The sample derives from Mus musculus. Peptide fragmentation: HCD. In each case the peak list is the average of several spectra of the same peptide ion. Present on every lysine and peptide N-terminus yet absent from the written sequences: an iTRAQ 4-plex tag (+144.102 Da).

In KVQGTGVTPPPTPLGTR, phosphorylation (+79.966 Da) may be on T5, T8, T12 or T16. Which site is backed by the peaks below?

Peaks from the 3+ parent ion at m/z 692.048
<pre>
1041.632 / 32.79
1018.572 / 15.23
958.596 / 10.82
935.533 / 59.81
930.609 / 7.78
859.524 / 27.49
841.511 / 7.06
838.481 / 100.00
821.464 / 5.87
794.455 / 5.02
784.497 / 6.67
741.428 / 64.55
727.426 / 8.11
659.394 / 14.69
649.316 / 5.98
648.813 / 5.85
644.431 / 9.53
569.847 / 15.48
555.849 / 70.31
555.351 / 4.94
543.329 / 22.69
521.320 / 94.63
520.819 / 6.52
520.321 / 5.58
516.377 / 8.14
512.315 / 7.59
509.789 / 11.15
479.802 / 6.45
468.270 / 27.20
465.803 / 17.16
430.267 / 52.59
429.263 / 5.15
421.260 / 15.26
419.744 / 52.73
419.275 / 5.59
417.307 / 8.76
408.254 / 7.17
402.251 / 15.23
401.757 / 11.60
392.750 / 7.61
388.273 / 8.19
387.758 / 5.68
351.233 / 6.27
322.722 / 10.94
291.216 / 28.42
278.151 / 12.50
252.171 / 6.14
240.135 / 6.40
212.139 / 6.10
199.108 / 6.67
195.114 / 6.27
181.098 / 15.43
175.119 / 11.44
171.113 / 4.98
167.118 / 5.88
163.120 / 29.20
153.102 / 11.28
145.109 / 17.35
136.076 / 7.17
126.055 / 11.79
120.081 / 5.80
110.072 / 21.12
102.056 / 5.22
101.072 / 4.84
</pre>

The evidence from b5^2+ at 401.757, b6^2+ at 430.267 and b6 at 859.524 fits T8 and not T5. It is T8, and not T12, that fits y7 at 741.428, y8 at 838.481 and y9 at 935.533. The signal assigned to y7 at 741.428, y8 at 838.481 and y9 at 935.533 is compatible with T8 and not with T16. The modification is placed on T8, which gives KVQGTGVT(+79.97)PPPTPLGTR.

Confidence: 99%
Assignments:
101.072,immonium Q
145.109,whole tag
167.118,PP-28 internal
171.113,LG internal
175.119,y1
181.098,PT-18 internal
195.114,PP internal
199.108,PT internal
322.722,b3^2+
351.233,b4^2+
392.750,b5-18^2+
401.757,b5^2+
417.307,b1
419.744,y8^2+
421.260,b6-18^2+
430.267,b6^2+
468.270,y9^2+
479.802,b7^2+
509.789,y10-98^2+
516.377,b2
521.320,b8-98^2+
543.329,y5
569.847,b9-98^2+
644.431,b3
659.394,prec-98^3+
741.428,y7
784.497,b5-18
838.481,y8
841.511,b6-18
859.524,b6
930.609,a7
935.533,y9
958.596,b7
1018.572,y10-98
1041.632,b8-98